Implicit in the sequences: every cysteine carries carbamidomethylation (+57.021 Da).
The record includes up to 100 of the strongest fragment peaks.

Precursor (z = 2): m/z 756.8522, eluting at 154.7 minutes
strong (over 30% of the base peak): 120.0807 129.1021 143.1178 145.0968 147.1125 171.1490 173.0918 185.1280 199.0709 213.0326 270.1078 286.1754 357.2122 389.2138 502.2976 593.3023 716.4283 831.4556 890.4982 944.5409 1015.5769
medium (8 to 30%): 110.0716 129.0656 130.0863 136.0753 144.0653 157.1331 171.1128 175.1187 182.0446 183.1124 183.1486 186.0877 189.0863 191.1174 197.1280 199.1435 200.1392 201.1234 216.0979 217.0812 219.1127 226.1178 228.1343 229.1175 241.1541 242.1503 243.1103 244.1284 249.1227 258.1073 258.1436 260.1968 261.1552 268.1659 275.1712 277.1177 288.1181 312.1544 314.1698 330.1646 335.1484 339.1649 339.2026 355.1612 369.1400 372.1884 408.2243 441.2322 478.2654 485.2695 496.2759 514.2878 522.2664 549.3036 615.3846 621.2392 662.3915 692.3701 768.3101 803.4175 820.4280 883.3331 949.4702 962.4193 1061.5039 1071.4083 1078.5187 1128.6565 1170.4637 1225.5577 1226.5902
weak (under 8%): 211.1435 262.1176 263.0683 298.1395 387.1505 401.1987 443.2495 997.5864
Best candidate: DTAFEEQVANFNK
Confidence: almost certain
Mods: none; Formula: C66H97N17O24; Monoisotopic mass: 1511.6892 Da; From protein: Bridging integrator 1b (bin1b, A0A2R8QMI5); Protein positions: 40-52; Neutral mass: 1511.690 Da; Residues whose order the peaks leave open: D1-T2
Peak assignments: {"b2-H2O": 199.0709, "b3-H2O": 270.1078, "y1-H2O": 129.1021, "imm F": 120.0807, "y5": 593.3023, "y1": 147.1125, "b3": 288.1181, "y4": 522.2664, "y8": 949.4702, "y9": 1078.5187, "y2": 261.1552, "y6": 692.3701, "b2": 217.0812, "y3": 408.2243, "a2": 189.0863, "y1-NH3": 130.0863, "y2-NH3": 244.1284, "y7": 820.4280, "internal EEQ-H2O": 369.1400, "internal EEQ": 387.1505}

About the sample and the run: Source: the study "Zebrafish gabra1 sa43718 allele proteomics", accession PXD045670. The sample under study is from Danio rerio. Proteomics of whole brain homogenates from zebrafish larvae carrying the gabra1 sa43718 nonsense allele compared with wildtype siblings. Pools of nine brains per genotype with two biological replicates were analysed to find proteins with abnormal expression after loss of gabra1 function. TCA precipitation, PreOmics iST tryptic digestion, C18 nanoLC (180 min gradient), Q Exactive Plus DDA top10 positive mode, label-free spectral counts. The sample: material: whole brain homogenate. Proteins were proteolysed with trypsin.